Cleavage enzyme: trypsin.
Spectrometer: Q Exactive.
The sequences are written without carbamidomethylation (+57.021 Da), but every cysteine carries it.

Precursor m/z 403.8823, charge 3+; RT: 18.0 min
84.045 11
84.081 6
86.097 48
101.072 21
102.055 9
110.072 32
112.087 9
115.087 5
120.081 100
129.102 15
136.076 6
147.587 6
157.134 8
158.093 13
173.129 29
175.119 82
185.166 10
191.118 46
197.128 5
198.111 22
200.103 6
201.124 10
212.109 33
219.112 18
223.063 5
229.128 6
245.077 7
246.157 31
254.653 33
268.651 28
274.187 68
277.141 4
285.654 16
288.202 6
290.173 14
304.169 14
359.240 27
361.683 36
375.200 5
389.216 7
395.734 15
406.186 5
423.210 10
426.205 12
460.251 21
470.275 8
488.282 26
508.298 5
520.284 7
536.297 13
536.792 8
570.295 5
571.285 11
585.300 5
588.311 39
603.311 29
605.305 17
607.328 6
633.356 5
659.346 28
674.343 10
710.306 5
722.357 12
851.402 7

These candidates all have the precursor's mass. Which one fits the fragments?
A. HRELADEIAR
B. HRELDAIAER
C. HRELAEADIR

A fits best.

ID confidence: 0.99
Ion assignments:
84.05 imm(E-H2O)
86.10 imm(L/I)
102.06 imm(E)
110.07 imm(H)
112.09 imm(R-NH3)
147.59 b2++
158.09 y1-NH3
175.12 y1
212.11 b3++
229.13 y2-NH3
245.08 internal DE
246.16 y2
268.65 b4++
277.14 b2-NH3
304.17 b5++
359.24 y3
361.68 b6++
406.19 b3-NH3
423.21 b3
426.21 b7++
470.28 y4-H2O
488.28 y4
508.30 a4
536.30 b4
536.79 y9++
585.30 y5-H2O
603.31 y5
607.33 b5
674.34 y6
722.36 b6
851.40 b7